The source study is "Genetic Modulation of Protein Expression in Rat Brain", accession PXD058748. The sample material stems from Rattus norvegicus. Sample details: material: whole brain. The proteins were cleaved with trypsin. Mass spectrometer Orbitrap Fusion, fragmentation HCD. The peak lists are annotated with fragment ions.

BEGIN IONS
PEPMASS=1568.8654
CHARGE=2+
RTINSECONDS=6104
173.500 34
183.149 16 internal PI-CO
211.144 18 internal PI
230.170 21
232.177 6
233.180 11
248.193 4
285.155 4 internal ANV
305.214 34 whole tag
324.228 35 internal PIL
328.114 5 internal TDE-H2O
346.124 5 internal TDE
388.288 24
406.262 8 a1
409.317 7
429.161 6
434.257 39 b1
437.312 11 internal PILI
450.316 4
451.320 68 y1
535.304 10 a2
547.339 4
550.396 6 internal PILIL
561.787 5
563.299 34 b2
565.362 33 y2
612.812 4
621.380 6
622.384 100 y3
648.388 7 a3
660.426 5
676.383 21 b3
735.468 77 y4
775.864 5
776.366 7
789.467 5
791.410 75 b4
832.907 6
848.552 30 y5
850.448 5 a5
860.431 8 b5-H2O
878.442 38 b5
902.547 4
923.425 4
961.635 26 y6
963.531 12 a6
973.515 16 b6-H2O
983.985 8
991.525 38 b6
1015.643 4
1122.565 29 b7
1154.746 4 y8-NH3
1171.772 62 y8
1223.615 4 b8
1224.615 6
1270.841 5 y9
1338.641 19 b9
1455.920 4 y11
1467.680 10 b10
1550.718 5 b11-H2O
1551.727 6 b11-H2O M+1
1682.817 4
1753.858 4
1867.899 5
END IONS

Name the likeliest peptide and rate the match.
[TMTpro]-EELDSLMTDETIANVPILILGNK[TMTpro] (99%)